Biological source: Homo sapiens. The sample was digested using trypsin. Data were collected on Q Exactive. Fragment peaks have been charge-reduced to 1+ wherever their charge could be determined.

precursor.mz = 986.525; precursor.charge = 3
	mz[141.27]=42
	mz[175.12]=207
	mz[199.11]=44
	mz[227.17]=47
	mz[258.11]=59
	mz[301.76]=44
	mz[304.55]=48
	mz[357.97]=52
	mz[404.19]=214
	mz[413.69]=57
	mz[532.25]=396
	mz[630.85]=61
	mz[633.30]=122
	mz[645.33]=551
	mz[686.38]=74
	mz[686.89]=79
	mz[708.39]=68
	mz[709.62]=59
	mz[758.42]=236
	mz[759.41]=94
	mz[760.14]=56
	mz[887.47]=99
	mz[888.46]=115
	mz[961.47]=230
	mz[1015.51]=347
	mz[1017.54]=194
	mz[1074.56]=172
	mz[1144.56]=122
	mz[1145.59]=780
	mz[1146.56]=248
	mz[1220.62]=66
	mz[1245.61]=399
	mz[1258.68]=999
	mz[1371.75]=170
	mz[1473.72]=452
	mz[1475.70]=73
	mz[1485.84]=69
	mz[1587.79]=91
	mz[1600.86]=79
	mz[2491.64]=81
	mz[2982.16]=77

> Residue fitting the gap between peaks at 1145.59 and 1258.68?
Difference 113.09, in line with leucine or isoleucine (L/I) (residue mass 113.08).

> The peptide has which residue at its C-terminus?
Arginine, symbol R.

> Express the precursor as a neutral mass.
The expression (m/z − 1.00728) × 3 evaluates to 2956.553 Da.

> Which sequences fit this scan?
ALPELEHNLQLLIDLTEQEIIQNDR
Est. probability: 99%
Competing matches: none in contention

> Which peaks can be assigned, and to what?
175.12 is y1 | 227.17 is internal LL | 258.11 is internal EQ | 404.19 is y3 | 532.25 is y4 | 645.33 is y5 | 686.38 is b12^2 | 758.42 is y6 | 887.47 is y7 | 1015.51 is y8 | 1017.54 is b9 | 1144.56 is y9 | 1145.59 is b10 | 1245.61 is y10 | 1258.68 is b11 | 1371.75 is b12 | 1473.72 is y12